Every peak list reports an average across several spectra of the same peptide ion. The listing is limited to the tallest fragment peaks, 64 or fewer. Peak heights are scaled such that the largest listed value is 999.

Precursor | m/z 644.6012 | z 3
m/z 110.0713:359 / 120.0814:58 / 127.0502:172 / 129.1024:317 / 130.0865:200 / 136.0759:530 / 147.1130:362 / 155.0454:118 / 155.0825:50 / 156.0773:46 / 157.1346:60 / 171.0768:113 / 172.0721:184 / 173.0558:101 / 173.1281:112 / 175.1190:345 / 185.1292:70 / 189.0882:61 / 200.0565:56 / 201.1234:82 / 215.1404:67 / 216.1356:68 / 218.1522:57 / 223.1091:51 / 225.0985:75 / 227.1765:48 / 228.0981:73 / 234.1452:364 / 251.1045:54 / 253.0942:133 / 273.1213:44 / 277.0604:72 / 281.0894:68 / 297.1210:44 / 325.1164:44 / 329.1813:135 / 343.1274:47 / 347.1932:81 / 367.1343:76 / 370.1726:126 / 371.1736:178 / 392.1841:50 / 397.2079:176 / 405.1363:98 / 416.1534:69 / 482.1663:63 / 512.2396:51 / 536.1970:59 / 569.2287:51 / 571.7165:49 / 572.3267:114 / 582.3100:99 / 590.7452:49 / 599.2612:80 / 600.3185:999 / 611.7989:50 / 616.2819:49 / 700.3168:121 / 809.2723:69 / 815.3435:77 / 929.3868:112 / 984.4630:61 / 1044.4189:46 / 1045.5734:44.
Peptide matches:
1) GNTSLYDHN(deam)NN(deam)TSDYSK - 0.70
2) GN(deam)TSLYDHNNN(deam)TSDYSK - 0.10
3) GNTSLYDHNN(deam)N(deam)TSDYSK - 0.10
4) GNTSLYDHN(deam)N(deam)NTSDYSK - 0.05
Protein match: Protease 7 (ompT, P09169); Residues: 281-297; Organism: Escherichia coli
Labelled peaks for the leading candidate:
m/z 110.0713:359 imm(H) / 120.0814:58 unknown / 127.0502:172 unknown / 129.1024:317 y1-H2O / 130.0865:200 y1-NH3 / 136.0759:530 imm(Y) / 147.1130:362 y1 / 155.0454:118 b2-NH3 / 155.0825:50 unknown / 156.0773:46 unknown / 157.1346:60 unknown / 171.0768:113 unknown / 172.0721:184 b2 / 173.0558:101 unknown / 173.1281:112 unknown / 175.1190:345 unknown / 185.1292:70 unknown / 189.0882:61 unknown / 200.0565:56 unknown / 201.1234:82 unknown / 215.1404:67 unknown / 216.1356:68 y2-H2O / 218.1522:57 unknown / 223.1091:51 unknown / 225.0985:75 unknown / 227.1765:48 unknown / 228.0981:73 unknown / 234.1452:364 y2 / 251.1045:54 unknown / 253.0942:133 unknown / 273.1213:44 b3 / 277.0604:72 unknown / 281.0894:68 unknown / 297.1210:44 unknown / 325.1164:44 unknown / 329.1813:135 unknown / 343.1274:47 b4-NH3 / 347.1932:81 unknown / 367.1343:76 int(HN(deam)N) / 370.1726:126 unknown / 371.1736:178 unknown / 392.1841:50 int(LYD) / 397.2079:176 y3 / 405.1363:98 unknown / 416.1534:69 int(YDH) / 482.1663:63 int(DHN(deam)N) / 512.2396:51 y4 / 536.1970:59 unknown / 569.2287:51 unknown / 571.7165:49 unknown / 572.3267:114 unknown / 582.3100:99 unknown / 590.7452:49 unknown / 599.2612:80 unknown / 600.3185:999 unknown / 611.7989:50 unknown / 616.2819:49 unknown / 700.3168:121 y6 / 809.2723:69 unknown / 815.3435:77 y7 / 929.3868:112 y8 / 984.4630:61 unknown / 1044.4189:46 y9 / 1045.5734:44 unknown.

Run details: This sample is of Escherichia coli origin. Fragmentation = HCD.